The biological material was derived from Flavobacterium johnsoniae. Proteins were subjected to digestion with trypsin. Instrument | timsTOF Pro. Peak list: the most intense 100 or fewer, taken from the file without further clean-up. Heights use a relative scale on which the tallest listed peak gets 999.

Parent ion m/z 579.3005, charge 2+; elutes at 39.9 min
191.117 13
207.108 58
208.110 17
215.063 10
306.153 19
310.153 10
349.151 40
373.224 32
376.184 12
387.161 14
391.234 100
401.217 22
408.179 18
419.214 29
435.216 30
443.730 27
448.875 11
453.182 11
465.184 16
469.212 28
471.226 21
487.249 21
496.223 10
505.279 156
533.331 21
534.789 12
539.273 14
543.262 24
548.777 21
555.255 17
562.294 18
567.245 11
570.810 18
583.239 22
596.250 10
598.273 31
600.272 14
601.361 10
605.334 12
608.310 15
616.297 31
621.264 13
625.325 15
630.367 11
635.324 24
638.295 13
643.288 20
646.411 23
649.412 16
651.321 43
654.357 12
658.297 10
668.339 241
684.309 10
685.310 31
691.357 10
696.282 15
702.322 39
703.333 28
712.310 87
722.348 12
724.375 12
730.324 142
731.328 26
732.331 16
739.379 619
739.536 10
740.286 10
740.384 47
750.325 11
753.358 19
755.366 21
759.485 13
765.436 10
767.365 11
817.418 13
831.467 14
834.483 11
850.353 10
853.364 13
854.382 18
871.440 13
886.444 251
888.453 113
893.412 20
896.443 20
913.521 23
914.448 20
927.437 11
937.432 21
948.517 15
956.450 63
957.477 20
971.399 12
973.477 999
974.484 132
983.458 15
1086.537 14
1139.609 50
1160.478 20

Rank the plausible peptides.
1) AISFAYNFPK (99%)

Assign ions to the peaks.
349.151 → int. AYN
373.224 → y3-18
391.234 → y3
401.217 → b4-18
435.216 → y7-17^2+
443.730 → y7^2+
469.212 → int. SFAY
487.249 → y8^2+
496.223 → int. FAYN
505.279 → y4
534.789 → y9-18^2+
635.324 → b6-18
651.321 → y5-17
668.339 → y5
722.348 → y6-17
739.379 → y6
740.384 → y6 isotope
767.365 → b7
886.444 → y7
896.443 → b8-18
914.448 → b8
956.450 → y8-17
973.477 → y8
974.484 → y8 isotope

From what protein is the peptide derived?
SusC/RagA family TonB-linked outer membrane protein (BKM63_18920, A0A1J7BQE2), residues 958 to 967 (not unique: other genes encoding it, 1).

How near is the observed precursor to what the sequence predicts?
With a calculated m/z of 579.3031, the error comes to -4.5 ppm.

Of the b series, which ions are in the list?
b7 and b8.